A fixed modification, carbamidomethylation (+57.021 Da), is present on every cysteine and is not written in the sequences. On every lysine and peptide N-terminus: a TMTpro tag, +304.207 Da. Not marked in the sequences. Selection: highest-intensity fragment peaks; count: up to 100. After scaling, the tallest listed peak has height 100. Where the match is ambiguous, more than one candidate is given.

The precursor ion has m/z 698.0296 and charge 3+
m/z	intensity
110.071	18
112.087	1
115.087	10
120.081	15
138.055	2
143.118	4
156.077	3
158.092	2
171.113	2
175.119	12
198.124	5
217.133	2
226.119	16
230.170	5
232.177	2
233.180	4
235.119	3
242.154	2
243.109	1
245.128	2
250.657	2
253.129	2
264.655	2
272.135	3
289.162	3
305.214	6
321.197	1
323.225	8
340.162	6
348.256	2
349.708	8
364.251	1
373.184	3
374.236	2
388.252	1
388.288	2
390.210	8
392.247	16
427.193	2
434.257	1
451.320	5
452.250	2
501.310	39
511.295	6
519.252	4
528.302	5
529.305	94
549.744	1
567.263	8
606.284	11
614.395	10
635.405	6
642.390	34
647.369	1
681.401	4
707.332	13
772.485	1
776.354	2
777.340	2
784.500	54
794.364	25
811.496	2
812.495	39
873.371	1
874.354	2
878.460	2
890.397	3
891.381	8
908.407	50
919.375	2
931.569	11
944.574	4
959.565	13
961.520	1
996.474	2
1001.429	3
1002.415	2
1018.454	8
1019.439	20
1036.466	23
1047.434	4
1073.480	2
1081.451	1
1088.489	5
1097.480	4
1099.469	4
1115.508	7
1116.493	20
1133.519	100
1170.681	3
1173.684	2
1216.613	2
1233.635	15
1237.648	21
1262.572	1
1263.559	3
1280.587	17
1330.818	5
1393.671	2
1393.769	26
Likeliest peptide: SHLGIFPQNSTSETNR
Estimated confidence: near certain, 99%
Formula: C83[13C]7H143N25[15N]2O30
Calculated monoisotopic mass: 2091.0670 Da
Bond coverage: 15 of 15
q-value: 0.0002
Protein's organism: Rattus norvegicus
Peaks accounted for: y1 (175.12); y2 (289.16); y3 (390.21); y4 (519.25); y5 (606.28); y6 (707.33); y7 (794.36); y8 (908.41); y9 (1036.47); y10 (1133.52); y10(2+) (567.26); y11 (1280.59); y12 (1393.67); b1 (392.25); b2 (529.31); b3 (642.39); b5 (812.50); b6 (959.57); y1-NH3 (158.09); y2-NH3 (272.14); y3-NH3 (373.18); y7-H2O (776.35); y7-NH3 (777.34); y8-H2O (890.40); y8-NH3 (891.38); y9-H2O (1018.45); y9-NH3 (1019.44); y10-H2O (1115.51); y10-NH3 (1116.49); y11-H2O (1262.57); y11-NH3 (1263.56); b2-H2O (511.30); b4-H2O (681.40); a1 (364.25); a2 (501.31); a3 (614.40); a5 (784.50); a6 (931.57); int. LG-CO (143.12); int. LG (171.11); int. PQ-CO (198.12); int. FP-CO (217.13); int. PQ (226.12); int. QN (243.11); int. FP (245.13); int. PQN (340.16); int. PQNS (427.19); imm(H) (110.07); imm(R-NH3) (112.09); imm(F) (120.08); tag ion (305.21)

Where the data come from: The material is from Rattus norvegicus. Recorded for this sample: material: hippocampus; time: aged (70 weeks old at start); tmt mix: ethanol gavage and water gavage rats; fraction: 6. Digestion of the proteins employed trypsin. The mass spectrometer used for acquisition was Q Exactive HF.